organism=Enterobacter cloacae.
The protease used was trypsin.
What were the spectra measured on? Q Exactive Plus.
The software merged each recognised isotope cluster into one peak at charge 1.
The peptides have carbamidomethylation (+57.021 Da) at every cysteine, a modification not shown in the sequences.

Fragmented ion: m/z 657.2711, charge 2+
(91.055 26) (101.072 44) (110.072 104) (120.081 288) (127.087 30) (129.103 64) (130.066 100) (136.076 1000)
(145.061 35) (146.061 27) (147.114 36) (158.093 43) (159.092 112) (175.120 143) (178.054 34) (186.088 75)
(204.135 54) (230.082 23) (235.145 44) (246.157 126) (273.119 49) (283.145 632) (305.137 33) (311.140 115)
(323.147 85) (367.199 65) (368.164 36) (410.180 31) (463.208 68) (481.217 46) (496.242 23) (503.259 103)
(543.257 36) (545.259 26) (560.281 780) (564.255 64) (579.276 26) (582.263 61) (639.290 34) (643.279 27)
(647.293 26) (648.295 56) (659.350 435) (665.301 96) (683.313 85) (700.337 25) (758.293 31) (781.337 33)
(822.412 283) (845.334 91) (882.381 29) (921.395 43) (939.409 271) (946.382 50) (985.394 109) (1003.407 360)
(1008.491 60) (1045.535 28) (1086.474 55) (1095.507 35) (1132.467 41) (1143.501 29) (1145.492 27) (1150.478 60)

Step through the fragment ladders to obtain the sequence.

Precursor (2+) at m/z 657.2711: neutral mass 1312.528 Da.

The y series is read from the C-terminus and starts from water plus a proton (19.018):
y1 147.114: +128.096 = K
y2 204.135: +57.021 = G
y3 367.199: +163.064 = Y
y4 496.242: +129.043 = E
y5 643.279: +147.037 = M(+15.99)
y7 845.334: +202.055 = a gap consistent with D + S
y8 946.382: +101.048 = T
y9 1003.407: +57.025 = G
y10 1150.478: +147.071 = F
Difference between MH+ and the last y ion: 163.06 = Y

The b series goes from the N-terminus, and its starting value is a proton (1.007):
b2 311.140: +310.133 = a gap consistent with F + Y
b3 368.164: +57.024 = G

These steps get as far as YFGT[202.055 Da]M(+15.99)EYGK, leaving the gaps open.

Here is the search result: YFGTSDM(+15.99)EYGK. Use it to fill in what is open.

202.055 = SD (calculated 202.059)
The peptide's calculated mass is 1312.528 Da.

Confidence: 99%
Peak labels: 136.076 imm. Y, 283.145 a2, 1003.407 y9, 120.081 imm. F, 939.409 y9-CH4SO, 311.140 b2, 985.394 y9-H2O, 845.334 y7, 367.199 y3, 129.103 y1-H2O, 1150.478 y10, 1086.474 y10-CH4SO, 204.135 y2, 946.382 y8, 1132.467 y10-H2O, 368.164 b3, 147.114 y1, 781.337 y7-CH4SO, 882.381 y8-CH4SO, 643.279 y5, 579.276 y5-CH4SO, 496.242 y4